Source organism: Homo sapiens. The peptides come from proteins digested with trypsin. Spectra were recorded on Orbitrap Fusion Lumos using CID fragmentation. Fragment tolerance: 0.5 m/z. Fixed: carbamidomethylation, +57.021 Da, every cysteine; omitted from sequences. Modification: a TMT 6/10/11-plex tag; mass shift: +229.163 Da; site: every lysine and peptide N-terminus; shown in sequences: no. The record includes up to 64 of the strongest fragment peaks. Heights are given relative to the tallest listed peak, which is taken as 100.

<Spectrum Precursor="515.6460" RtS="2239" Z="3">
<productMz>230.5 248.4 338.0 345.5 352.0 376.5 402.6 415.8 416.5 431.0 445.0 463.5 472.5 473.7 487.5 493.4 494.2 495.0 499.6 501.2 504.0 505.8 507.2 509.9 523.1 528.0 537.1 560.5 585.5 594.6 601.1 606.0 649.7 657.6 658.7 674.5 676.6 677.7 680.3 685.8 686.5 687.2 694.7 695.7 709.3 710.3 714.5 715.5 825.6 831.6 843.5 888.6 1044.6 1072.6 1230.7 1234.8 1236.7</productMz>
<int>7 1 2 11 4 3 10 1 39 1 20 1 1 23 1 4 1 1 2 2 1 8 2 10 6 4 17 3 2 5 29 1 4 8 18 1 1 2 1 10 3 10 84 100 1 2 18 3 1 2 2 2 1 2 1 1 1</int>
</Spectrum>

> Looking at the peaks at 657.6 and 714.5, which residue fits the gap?
The match is glycine (G): gap 56.9, residue mass 57.0.

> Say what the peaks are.
376.5: y1
473.7: y2
560.5: y3
657.6: y4
714.5: y5
843.5: y6
601.1: y7^2+
345.5: b1
352.0: b2^2+
831.6: b3
416.5: b3^2+
445.0: b4^2+
493.4: b5^2+
537.1: b6^2+
685.8: b2-17
528.0: b6-18^2+
509.9: p-18^3+
715.5: y5 M+1

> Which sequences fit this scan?
DKEGPSPK
Match probability: 0.99

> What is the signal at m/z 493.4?
m/z 493.4 represents b5^2+, namely the first 5 residues (DKEGP), charge 2+.

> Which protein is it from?
Stearoyl-CoA desaturase (SCD, O00767), residues 61 to 68.

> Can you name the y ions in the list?
y1, y2, y3, y4, y5, y6 and y7.